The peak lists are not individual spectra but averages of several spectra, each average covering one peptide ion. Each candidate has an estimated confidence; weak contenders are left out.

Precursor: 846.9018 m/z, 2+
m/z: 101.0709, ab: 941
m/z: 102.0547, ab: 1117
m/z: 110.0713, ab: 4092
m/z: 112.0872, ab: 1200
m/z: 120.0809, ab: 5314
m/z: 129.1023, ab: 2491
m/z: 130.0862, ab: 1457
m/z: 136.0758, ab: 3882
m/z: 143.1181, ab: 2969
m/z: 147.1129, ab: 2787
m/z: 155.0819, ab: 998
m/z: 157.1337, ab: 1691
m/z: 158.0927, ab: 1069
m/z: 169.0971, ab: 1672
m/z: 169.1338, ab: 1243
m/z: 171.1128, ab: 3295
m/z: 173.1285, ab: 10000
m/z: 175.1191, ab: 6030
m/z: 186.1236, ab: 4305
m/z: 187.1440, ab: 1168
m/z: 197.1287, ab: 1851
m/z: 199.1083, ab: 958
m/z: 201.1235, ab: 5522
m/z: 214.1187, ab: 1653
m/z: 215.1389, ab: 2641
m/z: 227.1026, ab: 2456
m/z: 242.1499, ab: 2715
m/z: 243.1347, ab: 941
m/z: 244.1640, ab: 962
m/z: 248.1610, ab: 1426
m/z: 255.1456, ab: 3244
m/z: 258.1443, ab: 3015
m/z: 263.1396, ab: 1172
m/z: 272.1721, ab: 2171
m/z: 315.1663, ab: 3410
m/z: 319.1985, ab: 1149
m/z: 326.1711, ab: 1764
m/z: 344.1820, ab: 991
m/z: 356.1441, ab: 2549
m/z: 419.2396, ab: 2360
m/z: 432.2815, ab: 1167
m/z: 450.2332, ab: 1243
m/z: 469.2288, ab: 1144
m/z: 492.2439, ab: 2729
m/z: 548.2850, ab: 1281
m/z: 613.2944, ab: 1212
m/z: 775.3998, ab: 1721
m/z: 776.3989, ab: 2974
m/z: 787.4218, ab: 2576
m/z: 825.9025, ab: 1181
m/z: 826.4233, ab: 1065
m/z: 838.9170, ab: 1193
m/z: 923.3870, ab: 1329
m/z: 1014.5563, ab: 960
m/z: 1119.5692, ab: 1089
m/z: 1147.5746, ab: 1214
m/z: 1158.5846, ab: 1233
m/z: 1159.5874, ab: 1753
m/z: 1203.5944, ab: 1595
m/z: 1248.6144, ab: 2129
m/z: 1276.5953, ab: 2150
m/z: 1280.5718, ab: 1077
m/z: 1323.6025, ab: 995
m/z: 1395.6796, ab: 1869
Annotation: y1 +K 147.11 | y2 +T 248.16 | y3 +A 319.20 | y4 +L 432.28 | y7 +PEE 787.42 | b2 +SI 201.12 | b3 +N 315.17 | y1-18 129.10 | y1-17 130.09 | a2 173.13 | internal-PEE 356.14 | internal-PEEL 469.23 | E immonium 102.05 | F immonium 120.08
Candidates, best first:
  SINVDDFDPEELATK (prob. 0.50)
  SINVDDFDPE[Methyl]DLATK (prob. 0.20)
  SINVDDFDPED[Methyl]LATK (prob. 0.15)

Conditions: Sample: Escherichia coli. The method of fragmentation was HCD.